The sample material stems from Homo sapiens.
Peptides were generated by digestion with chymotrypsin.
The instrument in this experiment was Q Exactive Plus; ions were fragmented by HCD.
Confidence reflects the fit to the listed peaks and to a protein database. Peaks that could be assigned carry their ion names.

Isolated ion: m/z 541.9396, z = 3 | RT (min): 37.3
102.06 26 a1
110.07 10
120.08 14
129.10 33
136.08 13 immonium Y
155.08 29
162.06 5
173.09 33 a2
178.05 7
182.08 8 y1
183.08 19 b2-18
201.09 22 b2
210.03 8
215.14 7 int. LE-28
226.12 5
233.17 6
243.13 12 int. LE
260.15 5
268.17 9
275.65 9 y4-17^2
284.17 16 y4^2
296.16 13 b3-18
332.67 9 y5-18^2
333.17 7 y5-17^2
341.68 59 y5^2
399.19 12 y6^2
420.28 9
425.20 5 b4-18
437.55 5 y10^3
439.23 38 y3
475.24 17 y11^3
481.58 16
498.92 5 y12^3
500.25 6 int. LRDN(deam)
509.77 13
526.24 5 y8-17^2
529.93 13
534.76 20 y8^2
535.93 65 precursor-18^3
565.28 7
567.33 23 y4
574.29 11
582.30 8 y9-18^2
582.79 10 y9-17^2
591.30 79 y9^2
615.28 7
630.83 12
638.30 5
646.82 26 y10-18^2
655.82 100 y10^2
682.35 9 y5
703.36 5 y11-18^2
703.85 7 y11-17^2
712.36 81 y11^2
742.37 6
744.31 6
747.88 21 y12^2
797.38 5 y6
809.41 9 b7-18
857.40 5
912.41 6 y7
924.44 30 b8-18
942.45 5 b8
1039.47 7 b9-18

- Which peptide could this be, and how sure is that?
  EALELRDN(deam)DKTRY
ID confidence: strong